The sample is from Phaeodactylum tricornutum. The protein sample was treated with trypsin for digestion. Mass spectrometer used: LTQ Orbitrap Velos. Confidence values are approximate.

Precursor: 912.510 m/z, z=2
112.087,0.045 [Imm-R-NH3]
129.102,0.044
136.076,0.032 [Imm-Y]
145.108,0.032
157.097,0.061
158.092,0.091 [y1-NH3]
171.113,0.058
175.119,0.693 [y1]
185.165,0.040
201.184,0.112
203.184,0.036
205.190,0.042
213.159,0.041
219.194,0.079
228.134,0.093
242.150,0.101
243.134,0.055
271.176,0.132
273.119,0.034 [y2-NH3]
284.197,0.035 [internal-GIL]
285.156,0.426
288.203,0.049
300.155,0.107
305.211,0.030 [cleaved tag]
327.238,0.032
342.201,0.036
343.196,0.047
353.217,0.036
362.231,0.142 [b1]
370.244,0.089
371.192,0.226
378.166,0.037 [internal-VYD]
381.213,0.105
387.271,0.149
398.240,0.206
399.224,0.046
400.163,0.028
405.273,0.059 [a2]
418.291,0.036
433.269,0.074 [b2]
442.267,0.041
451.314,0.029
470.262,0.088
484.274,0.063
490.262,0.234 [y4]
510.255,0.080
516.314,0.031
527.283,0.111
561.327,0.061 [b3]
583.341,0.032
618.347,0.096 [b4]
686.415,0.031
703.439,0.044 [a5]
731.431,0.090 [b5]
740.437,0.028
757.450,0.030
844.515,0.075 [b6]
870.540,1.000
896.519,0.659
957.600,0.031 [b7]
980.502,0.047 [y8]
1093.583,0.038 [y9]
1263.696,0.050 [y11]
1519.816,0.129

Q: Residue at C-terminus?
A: Arginine, i.e. R.

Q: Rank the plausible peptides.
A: (itraq8)-GAQGILLVYDVTDR
Certainty: 0.99
Other contenders: nothing close

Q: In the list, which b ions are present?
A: b1, b2, b3, b4, b5, b6 and b7.

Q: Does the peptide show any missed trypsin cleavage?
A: None were missed.